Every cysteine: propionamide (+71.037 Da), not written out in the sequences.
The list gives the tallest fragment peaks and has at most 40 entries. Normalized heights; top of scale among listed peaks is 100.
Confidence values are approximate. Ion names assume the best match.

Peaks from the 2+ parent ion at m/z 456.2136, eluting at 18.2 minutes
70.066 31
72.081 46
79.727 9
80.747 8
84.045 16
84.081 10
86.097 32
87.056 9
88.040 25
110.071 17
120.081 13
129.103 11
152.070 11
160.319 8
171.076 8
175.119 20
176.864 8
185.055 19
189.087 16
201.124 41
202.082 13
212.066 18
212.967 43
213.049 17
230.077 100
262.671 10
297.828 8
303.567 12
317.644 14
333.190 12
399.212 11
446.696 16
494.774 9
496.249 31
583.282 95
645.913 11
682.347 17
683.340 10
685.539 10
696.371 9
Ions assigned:
m/z 175.119: y1 +R
m/z 333.190: y3 +TG
m/z 496.249: y4 +Y
m/z 583.282: y5 +S
m/z 682.347: y6 +V
m/z 230.077: b2 +DN
m/z 212.066: b2-H2O
m/z 213.049: b2-NH3
m/z 88.040: a1
m/z 202.082: a2
m/z 72.081: Imm-V
m/z 87.056: Imm-N
Match: DNVSYTGR (prob. 99%)
Molecular formula: C37H58N12O15
Explained intensity: 49%
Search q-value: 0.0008
Organism: Bos taurus
Residues the ladder does not order: D1-N2, T6-G7

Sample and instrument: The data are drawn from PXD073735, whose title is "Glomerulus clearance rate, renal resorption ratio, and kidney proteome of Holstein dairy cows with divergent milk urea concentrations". Species sampled: Bos taurus. Experimental condition: strain: German Holstein; material: kidney cortex and medulla; medium: total mixed ration, 15% crude protein. The proteins were cleaved with trypsin. Analysis was carried out on Q Exactive HF.